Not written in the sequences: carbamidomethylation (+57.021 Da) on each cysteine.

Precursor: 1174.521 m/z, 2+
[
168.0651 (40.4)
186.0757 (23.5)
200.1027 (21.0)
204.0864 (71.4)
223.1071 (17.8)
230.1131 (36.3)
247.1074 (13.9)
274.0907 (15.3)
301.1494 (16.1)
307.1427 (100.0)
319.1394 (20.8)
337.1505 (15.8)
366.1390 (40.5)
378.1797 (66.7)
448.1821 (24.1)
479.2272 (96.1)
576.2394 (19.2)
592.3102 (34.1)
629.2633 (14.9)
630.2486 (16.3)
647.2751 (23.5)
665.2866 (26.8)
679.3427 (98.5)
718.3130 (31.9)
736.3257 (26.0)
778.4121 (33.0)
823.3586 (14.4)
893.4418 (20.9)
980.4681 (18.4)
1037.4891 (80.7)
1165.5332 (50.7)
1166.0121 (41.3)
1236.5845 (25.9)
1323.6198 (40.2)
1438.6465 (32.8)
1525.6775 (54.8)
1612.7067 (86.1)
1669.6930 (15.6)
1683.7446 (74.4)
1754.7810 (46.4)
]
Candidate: GGSYTQAASSDSAQGSDVSLTACK, high, 99%
PTMs: only the fixed ones; Molecular formula: C93H150N28O41S; Theoretical neutral mass: 2347.0234 Da; Share of listed intensity explained: 78%; Backbone bonds with an ion: 16 of 23; Residues the ladder does not order: G1-Q6, A13-Q14, C23-K24
Matched peaks: int(QA) 200.10, int(TQ) 230.11, int(TQA) 301.15, y2 307.14, y3 378.18, b5-H2O 448.18, y4 479.23, b6-H2O 576.24, y5 592.31, b7-H2O 647.28, b7 665.29, y6 679.34, b8-H2O 718.31, b8 736.33, y7 778.41, b9 823.36, y8 893.44, y9 980.47, y10 1037.49, parent-NH3 2+ 1166.01, y12 1236.58, y13 1323.62, y14 1438.65, y15 1525.68, y16 1612.71, b18 1669.69, y17 1683.74, y18 1754.78

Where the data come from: Proteins were cut into peptides with trypsin. The fragmentation method was HCD.